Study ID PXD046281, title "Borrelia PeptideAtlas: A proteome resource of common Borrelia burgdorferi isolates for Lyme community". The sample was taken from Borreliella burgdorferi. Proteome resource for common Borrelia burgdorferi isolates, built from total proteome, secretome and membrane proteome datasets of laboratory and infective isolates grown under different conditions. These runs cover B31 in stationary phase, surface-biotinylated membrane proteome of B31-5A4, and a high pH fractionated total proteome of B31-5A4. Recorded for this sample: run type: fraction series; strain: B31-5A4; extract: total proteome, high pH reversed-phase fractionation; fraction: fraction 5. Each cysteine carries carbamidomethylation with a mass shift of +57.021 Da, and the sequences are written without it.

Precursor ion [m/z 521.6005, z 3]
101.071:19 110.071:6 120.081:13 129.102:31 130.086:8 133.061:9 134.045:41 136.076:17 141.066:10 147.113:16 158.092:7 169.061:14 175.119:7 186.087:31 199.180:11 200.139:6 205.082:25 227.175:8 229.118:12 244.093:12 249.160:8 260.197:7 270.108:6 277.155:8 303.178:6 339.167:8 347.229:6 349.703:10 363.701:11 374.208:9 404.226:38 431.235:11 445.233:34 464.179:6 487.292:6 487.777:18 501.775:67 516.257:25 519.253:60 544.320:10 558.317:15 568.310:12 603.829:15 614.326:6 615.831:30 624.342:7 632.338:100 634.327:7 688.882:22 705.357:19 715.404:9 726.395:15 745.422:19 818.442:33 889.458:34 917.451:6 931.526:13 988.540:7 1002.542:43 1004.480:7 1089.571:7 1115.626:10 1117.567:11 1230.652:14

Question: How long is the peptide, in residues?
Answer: A total of 13 residues.

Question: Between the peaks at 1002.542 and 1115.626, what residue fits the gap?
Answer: The step is 113.084; leucine or isoleucine (L/I) has residue mass 113.084 and matches it.

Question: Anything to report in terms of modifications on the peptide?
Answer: Yes. On the peptide: deamidation on N10.

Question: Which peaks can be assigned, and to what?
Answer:
y1	134.045
y2	205.082
b4	516.257
b6	726.395
b6^2	363.701
b7	889.458
b7^2	445.233
b8	1002.542
b8^2	501.775
b9	1115.626
b9^2	558.317
b10	1230.652
b10^2	615.831
internal PLY	374.208
internal PLYL	487.292
internal PLYLLN(+0.98)	715.404
Imm-Q	101.071
Imm-H	110.071
Imm-Y	136.076

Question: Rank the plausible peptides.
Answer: KYSHPLYLLN(+0.98)QAD
Probability correct: 99%

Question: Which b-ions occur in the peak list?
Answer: b4, b6, b7, b8, b9 and b10.

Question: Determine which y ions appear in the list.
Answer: y1 and y2.

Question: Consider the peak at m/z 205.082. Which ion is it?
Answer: The peak at m/z 205.082 is the ion y2, which here means the last 2 residues (AD), charge 1+.